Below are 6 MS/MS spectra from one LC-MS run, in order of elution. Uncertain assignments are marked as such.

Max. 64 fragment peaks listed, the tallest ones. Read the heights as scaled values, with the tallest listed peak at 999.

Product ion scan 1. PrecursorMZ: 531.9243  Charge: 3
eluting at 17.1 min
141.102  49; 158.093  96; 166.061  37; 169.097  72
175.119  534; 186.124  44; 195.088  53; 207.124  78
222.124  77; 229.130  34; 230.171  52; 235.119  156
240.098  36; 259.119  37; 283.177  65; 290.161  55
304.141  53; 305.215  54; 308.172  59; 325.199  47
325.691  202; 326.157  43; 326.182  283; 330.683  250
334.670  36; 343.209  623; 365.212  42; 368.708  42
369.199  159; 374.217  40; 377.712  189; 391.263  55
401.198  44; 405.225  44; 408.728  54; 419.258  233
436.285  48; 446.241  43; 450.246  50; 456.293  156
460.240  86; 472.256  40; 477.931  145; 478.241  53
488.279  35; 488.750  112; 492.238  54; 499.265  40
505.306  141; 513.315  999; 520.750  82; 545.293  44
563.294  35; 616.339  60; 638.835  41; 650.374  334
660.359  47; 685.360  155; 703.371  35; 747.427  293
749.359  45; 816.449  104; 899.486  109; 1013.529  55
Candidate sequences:
1. [+304.2071]-NNM[+15.9949]S[+79.9663]PHGIPAR (99%)
Calculated monoisotopic mass: 1592.7455 Da
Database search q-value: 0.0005
Stretches of unproven order: N2-S4, P9-A10
Fragment assignments: 175.119 [y(1)], 343.209 [y(3)], 456.293 [y(4)], 513.315 [y(5)], 650.374 [y(6)], 325.691 [y(6)^2+], 747.427 [y(7)], 374.217 [y(7)^2+], 419.258 [b(1)], 158.093 [y(1)-NH3], 229.130 [y(2)-NH3], 325.199 [y(3)-H2O], 326.182 [y(3)-NH3], 816.449 [y(8)-H3PO4], 408.728 [y(8)-H3PO4^2+], 616.339 [b(3)-CH4SO], 749.359 [b(4)-H3PO4], 492.238 [b(6)-H3PO4^2+], 520.750 [b(7)-H3PO4^2+], 391.263 [a(1)], 505.306 [a(2)], 499.265 [p-H3PO4^3+], 141.102 [PA-CO internal], 169.097 [PA internal], 195.088 [HG internal], 207.124 [PH-CO internal], 235.119 [PH internal], 308.172 [HGI internal], 405.225 [PHGI internal], 305.215 [intact tag]

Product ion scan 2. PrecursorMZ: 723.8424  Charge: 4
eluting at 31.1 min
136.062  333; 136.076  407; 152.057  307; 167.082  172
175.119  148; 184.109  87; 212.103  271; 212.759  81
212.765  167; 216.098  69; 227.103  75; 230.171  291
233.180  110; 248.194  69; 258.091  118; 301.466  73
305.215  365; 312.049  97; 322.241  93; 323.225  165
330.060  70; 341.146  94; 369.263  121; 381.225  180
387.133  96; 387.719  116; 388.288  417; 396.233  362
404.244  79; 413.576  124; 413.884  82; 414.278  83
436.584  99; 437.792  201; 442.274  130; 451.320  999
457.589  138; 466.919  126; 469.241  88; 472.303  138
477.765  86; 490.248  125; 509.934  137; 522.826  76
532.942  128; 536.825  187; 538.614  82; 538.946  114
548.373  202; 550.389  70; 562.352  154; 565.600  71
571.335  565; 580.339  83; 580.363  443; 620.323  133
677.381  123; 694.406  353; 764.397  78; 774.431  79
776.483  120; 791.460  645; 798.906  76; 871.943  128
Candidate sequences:
1. [+304.2071]-HK[+304.2071]S[+79.9663]ES[+79.9663]PC[+57.0215]ESQYPNEK[+304.2071] (90%)
2. [+304.2071]-HK[+304.2071]S[+79.9663]ESPC[+57.0215]ES[+79.9663]QYPNEK[+304.2071] (5%)
Calculated monoisotopic mass: 2891.3384 Da
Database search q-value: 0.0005
Stretches of unproven order: S3-Q10
Fragment assignments (best match): 451.320 [y(1)], 580.363 [y(2)], 694.406 [y(3)], 791.460 [y(4)], 396.233 [y(4)^2+], 477.765 [y(5)^2+], 442.274 [b(1)], 437.792 [b(2)^2+], 562.352 [y(2)-H2O], 677.381 [y(3)-NH3], 774.431 [y(4)-NH3], 387.719 [y(4)-NH3^2+], 472.303 [b(3)-H3PO4^2+], 536.825 [b(4)-H3PO4^2+], 620.323 [b(5)-H3PO4^2+], 414.278 [a(1)], 184.109 [PN-CO internal], 212.103 [PN internal], 216.098 [SQ internal], 258.091 [PC[+57.0215] internal], 341.146 [PNE internal], 387.133 [PC[+57.0215]E internal], 136.076 [Y immonium], 305.215 [intact tag]

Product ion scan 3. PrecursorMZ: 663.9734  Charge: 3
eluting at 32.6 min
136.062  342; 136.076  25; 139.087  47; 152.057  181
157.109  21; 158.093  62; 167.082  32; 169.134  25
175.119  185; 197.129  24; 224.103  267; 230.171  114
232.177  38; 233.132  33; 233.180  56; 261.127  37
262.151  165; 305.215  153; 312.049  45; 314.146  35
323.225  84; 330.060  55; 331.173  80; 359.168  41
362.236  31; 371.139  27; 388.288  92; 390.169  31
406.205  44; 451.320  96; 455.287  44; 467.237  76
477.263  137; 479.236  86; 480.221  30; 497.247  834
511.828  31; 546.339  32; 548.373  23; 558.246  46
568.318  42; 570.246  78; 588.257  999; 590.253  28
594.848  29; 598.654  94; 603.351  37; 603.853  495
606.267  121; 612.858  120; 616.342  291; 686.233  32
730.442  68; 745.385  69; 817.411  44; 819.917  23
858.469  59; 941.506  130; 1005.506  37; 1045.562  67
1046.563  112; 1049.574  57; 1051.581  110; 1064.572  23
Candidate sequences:
1. [+304.2071]-GDK[+304.2071]LS[+79.9663]DPC[+57.0215]S[+79.9663]SR (90%)
2. [+304.2071]-GDK[+304.2071]LS[+79.9663]DPC[+57.0215]SS[+79.9663]R (5%)
Calculated monoisotopic mass: 1988.8925 Da
Stretches of unproven order: S5-D6, P7-S9
Fragment assignments (best match): 175.119 [y(1)], 262.151 [y(2)], 686.233 [y(5)], 362.236 [b(1)], 477.263 [b(2)], 455.287 [b(3)^2+], 511.828 [b(4)^2+], 157.109 [y(1)-H2O], 158.093 [y(1)-NH3], 331.173 [y(3)-H3PO4], 588.257 [y(5)-H3PO4], 546.339 [b(5)-H3PO4^2+], 603.853 [b(6)-H3PO4^2+], 305.215 [intact tag]

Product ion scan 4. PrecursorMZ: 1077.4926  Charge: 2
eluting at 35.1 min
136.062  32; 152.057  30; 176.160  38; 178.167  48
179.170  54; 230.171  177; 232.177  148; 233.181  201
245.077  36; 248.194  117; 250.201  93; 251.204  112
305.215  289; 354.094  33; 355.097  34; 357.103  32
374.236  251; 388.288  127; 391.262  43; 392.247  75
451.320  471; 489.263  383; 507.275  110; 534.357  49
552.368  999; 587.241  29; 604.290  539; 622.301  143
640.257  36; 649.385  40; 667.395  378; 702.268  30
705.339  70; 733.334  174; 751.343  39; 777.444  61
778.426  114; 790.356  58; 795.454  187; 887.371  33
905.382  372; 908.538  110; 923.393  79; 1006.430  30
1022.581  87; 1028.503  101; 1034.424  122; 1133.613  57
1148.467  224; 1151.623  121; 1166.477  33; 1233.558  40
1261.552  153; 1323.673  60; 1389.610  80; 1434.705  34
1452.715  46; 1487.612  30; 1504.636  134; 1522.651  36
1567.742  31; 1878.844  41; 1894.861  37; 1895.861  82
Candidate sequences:
1. [+304.2071]-S[+79.9663]DDEGDENLQDTK[+304.2071] (99%)
Calculated monoisotopic mass: 2152.9658 Da
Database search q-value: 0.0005
Stretches of unproven order: S1-D2, G5-D6
Fragment assignments: 451.320 [y(1)], 552.368 [y(2)], 667.395 [y(3)], 795.454 [y(4)], 908.538 [y(5)], 1022.581 [y(6)], 1151.623 [y(7)], 1323.673 [y(9)], 1452.715 [y(10)], 1567.742 [y(11)], 587.241 [b(2)], 702.268 [b(3)], 534.357 [y(2)-H2O], 649.385 [y(3)-H2O], 777.444 [y(4)-H2O], 778.426 [y(4)-NH3], 1133.613 [y(7)-H2O], 1434.705 [y(10)-H2O], 489.263 [b(2)-H3PO4], 604.290 [b(3)-H3PO4], 733.334 [b(4)-H3PO4], 790.356 [b(5)-H3PO4], 905.382 [b(6)-H3PO4], 1034.424 [b(7)-H3PO4], 1148.467 [b(8)-H3PO4], 1261.552 [b(9)-H3PO4], 1389.610 [b(10)-H3PO4], 1504.636 [b(11)-H3PO4], 1028.503 [p-H3PO4^2+], 245.077 [DE internal], 305.215 [intact tag]

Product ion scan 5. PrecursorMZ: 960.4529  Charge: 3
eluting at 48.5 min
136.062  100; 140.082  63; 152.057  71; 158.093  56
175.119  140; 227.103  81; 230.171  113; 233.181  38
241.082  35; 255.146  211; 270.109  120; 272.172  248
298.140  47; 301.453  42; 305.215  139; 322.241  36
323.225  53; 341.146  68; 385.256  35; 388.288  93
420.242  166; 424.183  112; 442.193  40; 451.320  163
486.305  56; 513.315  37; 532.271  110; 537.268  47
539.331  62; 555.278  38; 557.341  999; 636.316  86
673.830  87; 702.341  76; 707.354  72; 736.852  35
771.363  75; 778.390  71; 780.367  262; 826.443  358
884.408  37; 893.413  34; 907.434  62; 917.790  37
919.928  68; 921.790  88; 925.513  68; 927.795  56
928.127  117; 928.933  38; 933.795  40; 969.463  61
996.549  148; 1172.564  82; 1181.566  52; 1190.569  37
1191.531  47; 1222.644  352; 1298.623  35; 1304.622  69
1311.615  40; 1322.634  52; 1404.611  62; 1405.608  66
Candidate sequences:
1. [+304.2071]-DSEAAERGPEGSS[+79.9663]PEAVPGDATIPR (70%)
2. [+304.2071]-DSEAAERGPEGS[+79.9663]SPEAVPGDATIPR (30%)
Fragment assignments (best match): 175.119 [y(1)], 272.172 [y(2)], 385.256 [y(3)], 486.305 [y(4)], 557.341 [y(5)], 826.443 [y(8)], 925.513 [y(9)], 996.549 [y(10)], 1222.644 [y(12)], 420.242 [b(1)], 636.316 [b(3)], 707.354 [b(4)], 778.390 [b(5)], 907.434 [b(6)], 532.271 [b(7)^2+], 673.830 [b(10)^2+], 702.341 [b(11)^2+], 158.093 [y(1)-NH3], 255.146 [y(2)-NH3], 539.331 [y(5)-H2O], 1181.566 [y(24)-H3PO4^2+], 736.852 [b(12)-H2O^2+], 780.367 [b(13)-H3PO4^2+], 893.413 [b(15)-H3PO4^2+], 928.933 [b(16)-H3PO4^2+], 927.795 [p-H3PO4^3+], 227.103 [PE internal], 270.109 [PGD internal], 298.140 [PEA internal], 341.146 [GPEG internal], 442.193 [PGDAT internal], 555.278 [PGDATI internal], 305.215 [intact tag], 928.127 [p-H3PO4^3+ 13C]

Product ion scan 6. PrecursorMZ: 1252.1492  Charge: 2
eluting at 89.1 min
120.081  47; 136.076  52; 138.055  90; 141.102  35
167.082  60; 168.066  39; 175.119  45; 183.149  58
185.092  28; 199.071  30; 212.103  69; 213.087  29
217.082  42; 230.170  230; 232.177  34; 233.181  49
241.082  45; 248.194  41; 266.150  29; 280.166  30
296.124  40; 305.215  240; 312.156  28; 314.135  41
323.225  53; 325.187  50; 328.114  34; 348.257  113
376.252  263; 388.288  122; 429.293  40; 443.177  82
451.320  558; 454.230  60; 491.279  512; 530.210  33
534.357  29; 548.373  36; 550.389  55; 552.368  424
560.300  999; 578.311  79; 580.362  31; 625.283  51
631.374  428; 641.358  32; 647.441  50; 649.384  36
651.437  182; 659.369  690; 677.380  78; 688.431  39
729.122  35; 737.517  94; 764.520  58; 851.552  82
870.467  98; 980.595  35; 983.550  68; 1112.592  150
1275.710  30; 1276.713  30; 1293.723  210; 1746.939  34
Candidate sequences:
1. [+304.2071]-ADS[+79.9663]VPNLEPSEESLVTK[+304.2071] (99%)
Calculated monoisotopic mass: 2502.2752 Da
Stretches of unproven order: S3-V4, P5-E8, P9-E11
Fragment assignments: 451.320 [y(1)], 552.368 [y(2)], 651.437 [y(3)], 764.520 [y(4)], 851.552 [y(5)], 980.595 [y(6)], 1293.723 [y(9)], 1746.939 [y(13)], 376.252 [b(1)], 491.279 [b(2)], 534.357 [y(2)-H2O], 1275.710 [y(9)-H2O], 560.300 [b(3)-H3PO4], 659.369 [b(4)-H3PO4], 870.467 [b(6)-H3PO4], 983.550 [b(7)-H3PO4], 1112.592 [b(8)-H3PO4], 348.257 [a(1)], 167.082 [PS-H2O internal], 185.092 [PS internal], 199.071 [SE-H2O internal], 212.103 [PN internal], 217.082 [SE internal], 296.124 [EPS-H2O internal], 314.135 [EPS internal], 325.187 [PNL internal], 443.177 [EPSE internal], 454.230 [PNLE internal], 530.210 [PSEES internal], 305.215 [intact tag], 1276.713 [y(9)-H2O 13C]

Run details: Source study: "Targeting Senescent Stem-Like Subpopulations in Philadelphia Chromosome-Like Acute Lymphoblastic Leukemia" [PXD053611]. The sample under study is from Mus musculus. Conditions of this sample: run type: fraction series; material: leukemia cells from xenograft; health: CRLF2-rearranged Ph-like B-cell acute lymphoblastic leukemia; treatment: ruxolitinib in vivo; extract: TiO2 phosphopeptide enrichment; mixed channels: ruxolitinib 0, 3, 7, 28, 56 days in two xenograft models; fraction: 4. Enzymatic digestion was performed using trypsin. Instrument used: Q Exactive HF. Fragmentation used: HCD.